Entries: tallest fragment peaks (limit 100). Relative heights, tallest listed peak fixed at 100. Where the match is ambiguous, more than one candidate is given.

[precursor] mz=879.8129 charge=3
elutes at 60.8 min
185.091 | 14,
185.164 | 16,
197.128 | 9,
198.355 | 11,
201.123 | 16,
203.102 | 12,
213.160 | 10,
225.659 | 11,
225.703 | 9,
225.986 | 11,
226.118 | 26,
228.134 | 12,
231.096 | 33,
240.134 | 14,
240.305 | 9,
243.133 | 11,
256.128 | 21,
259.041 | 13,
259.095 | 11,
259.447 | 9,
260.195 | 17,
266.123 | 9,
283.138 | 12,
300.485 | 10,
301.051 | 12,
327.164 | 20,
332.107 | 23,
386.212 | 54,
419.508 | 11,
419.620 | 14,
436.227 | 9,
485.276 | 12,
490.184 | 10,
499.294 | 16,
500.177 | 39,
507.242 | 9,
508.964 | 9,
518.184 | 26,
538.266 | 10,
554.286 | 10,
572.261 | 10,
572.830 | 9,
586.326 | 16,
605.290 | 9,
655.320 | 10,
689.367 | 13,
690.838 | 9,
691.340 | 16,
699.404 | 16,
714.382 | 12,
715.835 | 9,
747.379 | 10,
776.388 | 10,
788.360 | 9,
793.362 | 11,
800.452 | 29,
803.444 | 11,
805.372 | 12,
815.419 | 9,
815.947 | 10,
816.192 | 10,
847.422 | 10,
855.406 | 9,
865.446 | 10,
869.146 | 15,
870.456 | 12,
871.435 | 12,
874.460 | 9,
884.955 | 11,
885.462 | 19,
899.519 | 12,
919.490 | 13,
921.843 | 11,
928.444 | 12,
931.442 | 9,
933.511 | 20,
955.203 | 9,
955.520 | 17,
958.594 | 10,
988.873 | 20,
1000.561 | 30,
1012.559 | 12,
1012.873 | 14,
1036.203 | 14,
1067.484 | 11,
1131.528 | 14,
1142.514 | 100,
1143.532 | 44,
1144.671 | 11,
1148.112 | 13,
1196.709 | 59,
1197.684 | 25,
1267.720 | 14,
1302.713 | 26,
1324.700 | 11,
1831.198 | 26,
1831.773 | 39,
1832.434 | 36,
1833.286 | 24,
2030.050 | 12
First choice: TELESLKHQQDALWTEKLQVLK
Chance of being right: 0.90
Other possibilities: none
Modified residues: none
Calculated mass: 2636.4174 Da
Matched intensity: 7%
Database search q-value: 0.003
Protein: Golgin subfamily A member 4 (GOLGA4, Q13439)
Species: Homo sapiens
Fragment matches: b(2) at 231.096, y(2) at 260.195, a(2) at 203.102, y(9) at 1144.671, b(13)²⁺ at 747.379, y(8) at 958.594, b(11)²⁺ at 655.320, y(9)²⁺ at 572.830, b(12)²⁺ at 690.838

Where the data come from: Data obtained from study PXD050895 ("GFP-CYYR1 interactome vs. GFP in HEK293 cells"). In terms of species, the sample is from Homo sapiens. Recorded for this sample: strain: HEK293; material: cell lysate; extract: GFP-Trap affinity pull-down. Digestion protease: trypsin. The instrument in this experiment was Q Exactive HF-X; ions were fragmented by HCD.